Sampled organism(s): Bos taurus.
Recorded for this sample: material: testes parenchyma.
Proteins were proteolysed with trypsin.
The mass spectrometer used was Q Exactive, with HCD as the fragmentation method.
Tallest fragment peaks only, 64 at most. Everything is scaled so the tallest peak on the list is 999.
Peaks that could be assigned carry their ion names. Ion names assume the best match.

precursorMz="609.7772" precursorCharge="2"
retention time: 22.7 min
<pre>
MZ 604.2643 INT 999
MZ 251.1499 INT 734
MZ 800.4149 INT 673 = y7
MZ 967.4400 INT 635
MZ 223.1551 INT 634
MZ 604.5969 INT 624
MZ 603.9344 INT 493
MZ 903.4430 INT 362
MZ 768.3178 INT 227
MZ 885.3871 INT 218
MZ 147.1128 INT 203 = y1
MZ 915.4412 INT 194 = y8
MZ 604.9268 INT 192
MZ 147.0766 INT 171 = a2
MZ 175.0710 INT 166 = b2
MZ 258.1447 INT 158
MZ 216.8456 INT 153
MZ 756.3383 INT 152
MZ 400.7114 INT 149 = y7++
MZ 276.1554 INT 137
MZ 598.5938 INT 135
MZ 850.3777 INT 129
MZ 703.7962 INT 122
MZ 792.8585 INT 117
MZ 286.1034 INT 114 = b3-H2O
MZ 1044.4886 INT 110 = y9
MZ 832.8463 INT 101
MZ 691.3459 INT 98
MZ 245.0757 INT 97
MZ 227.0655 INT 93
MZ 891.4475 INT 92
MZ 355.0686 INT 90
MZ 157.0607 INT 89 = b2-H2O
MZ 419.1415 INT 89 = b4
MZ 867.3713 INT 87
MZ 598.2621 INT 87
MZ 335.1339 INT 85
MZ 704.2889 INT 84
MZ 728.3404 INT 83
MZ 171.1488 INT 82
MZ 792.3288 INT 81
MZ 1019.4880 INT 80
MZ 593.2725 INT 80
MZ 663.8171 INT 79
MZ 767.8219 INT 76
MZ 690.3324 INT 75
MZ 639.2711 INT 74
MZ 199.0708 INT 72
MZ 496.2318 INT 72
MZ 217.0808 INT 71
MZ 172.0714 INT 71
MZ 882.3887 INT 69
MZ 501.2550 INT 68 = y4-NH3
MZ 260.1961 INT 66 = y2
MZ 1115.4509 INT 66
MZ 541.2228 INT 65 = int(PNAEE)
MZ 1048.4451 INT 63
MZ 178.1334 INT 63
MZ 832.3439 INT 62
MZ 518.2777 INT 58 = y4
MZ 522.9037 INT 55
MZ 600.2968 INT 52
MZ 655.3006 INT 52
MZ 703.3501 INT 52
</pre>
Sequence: SSEDPNAEEIK
Estimated probability: 99%
Modifications: none | Calculated monoisotopic mass: 1217.5412 Da | Precursor error: -1.1 ppm | Backbone bonds with an ion: 6 of 10 | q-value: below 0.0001 | Protein's organism: Bos taurus
Likely interfering peptide: NGYEYEESTK (2+, m/z 610.26): b2 172.0714, b3 335.1339, y6 756.3383, y7 885.3871, y8 1048.4451